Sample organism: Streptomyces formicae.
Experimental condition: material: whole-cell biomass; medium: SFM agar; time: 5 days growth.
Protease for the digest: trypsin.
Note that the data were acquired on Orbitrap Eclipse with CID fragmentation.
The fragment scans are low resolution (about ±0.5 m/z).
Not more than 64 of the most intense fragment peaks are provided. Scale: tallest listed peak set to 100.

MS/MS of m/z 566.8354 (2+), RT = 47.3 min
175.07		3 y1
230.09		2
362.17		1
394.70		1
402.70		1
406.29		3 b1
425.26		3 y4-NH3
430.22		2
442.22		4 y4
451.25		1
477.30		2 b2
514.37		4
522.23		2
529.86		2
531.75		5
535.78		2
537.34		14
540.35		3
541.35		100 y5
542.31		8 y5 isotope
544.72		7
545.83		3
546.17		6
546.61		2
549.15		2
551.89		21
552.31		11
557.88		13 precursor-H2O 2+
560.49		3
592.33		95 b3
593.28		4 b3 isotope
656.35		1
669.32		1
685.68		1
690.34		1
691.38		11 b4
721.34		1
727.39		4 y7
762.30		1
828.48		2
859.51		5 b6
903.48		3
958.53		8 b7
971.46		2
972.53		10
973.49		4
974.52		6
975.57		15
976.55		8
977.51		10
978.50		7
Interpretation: [TMTpro]-TADVPAVR
Probability: 99%
Mods: a TMTpro tag on the N-terminus | Monoisotopic mass: 1131.6573 Da | Mass error: -0.9 ppm | Matched intensity: 61% | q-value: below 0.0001 | Source protein: N-acetylglutamate synthase (KY5_4485, A0A291QDG5) | Protein positions: 23-30 | Taxon: Streptomyces formicae | Residues the ladder does not order: P5-A6